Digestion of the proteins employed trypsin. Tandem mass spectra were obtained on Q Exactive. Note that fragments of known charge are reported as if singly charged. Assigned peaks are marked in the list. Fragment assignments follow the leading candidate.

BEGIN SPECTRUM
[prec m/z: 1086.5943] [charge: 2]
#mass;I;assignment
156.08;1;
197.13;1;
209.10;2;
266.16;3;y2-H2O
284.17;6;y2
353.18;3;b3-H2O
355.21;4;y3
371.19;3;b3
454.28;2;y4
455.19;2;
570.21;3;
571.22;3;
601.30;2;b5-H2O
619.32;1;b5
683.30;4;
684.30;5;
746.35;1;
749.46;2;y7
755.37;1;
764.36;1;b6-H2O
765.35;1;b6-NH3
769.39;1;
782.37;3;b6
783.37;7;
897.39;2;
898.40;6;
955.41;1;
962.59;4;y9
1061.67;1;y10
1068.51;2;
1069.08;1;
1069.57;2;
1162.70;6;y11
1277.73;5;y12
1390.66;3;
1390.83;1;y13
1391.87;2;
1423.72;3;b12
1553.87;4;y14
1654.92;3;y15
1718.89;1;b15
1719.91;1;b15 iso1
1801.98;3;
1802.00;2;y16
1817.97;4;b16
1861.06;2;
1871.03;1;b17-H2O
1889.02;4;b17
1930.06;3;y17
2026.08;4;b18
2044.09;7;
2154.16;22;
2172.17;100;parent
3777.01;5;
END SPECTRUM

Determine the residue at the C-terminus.
Lysine (K)

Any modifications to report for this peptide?
No.

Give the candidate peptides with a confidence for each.
ELQFTYLDTVGRPVVVAHK
Confidence: very strong, 99%

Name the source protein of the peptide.
Dolichyl-diphosphooligosaccharide--protein glycosyltransferase subunit 1 (NEMVEDRAFT_v1g241029, A7RVR9), residues 390 to 408.